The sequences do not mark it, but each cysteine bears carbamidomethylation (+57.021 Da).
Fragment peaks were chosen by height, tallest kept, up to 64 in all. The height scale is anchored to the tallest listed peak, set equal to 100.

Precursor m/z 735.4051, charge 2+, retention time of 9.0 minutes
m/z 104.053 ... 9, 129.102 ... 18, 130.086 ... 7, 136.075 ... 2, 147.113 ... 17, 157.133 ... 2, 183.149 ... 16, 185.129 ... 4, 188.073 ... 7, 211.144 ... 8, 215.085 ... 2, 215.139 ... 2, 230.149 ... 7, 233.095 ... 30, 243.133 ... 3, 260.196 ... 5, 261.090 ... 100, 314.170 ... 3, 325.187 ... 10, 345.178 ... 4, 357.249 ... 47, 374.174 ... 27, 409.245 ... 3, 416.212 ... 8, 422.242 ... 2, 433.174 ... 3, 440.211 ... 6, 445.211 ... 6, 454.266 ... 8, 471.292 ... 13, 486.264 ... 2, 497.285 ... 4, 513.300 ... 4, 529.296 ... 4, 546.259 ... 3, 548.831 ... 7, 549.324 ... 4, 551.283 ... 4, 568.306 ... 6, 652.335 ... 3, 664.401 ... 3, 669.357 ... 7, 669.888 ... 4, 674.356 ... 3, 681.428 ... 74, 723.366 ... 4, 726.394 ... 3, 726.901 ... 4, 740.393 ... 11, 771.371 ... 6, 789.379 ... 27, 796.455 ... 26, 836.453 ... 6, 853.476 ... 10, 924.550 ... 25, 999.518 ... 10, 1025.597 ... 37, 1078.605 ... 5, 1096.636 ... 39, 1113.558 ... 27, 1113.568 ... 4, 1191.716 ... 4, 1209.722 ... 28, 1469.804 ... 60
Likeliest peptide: MEIATKDPLNPIK, probability 99%
Modifications: none
Elemental formula: C65H112N16O20S
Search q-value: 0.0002
Order not fixed by the main ion series: P8-L9
Identified fragments: 147.113 is y1, 260.196 is y2, 357.249 is y3, 471.292 is y4, 681.428 is y6, 796.455 is y7, 924.550 is y8, 1025.597 is y9, 513.300 is y9 2+, 1096.636 is y10, 1209.722 is y11, 669.888 is y12 2+, 261.090 is b2, 374.174 is b3, 445.211 is b4, 546.259 is b5, 674.356 is b6, 789.379 is b7, 999.518 is b9, 1113.558 is b10, 129.102 is y1-H2O, 130.086 is y1-NH3, 454.266 is y4-NH3, 664.401 is y6-NH3, 1191.716 is y11-H2O, 771.371 is b7-H2O, 233.095 is a2, 726.394 is p-H2O 2+, 1469.804 is p, 157.133 is internal IA-CO, 183.149 is internal PL-CO, 185.129 is internal IA, 211.144 is internal PL, 215.139 is internal EI-CO, 230.149 is internal TK, 243.133 is internal EI, 314.170 is internal EIA, 325.187 is internal PLN, 345.178 is internal TKD, 416.212 is internal ATKD, 422.242 is internal PLNP, 440.211 is internal DPLN, 104.053 is M immonium, 726.901 is p-H2O 2+ 13C

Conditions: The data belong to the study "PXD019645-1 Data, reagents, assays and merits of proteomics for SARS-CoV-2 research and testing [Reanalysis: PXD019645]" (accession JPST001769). The protease used was trypsin. Recorded on Orbitrap Fusion Lumos.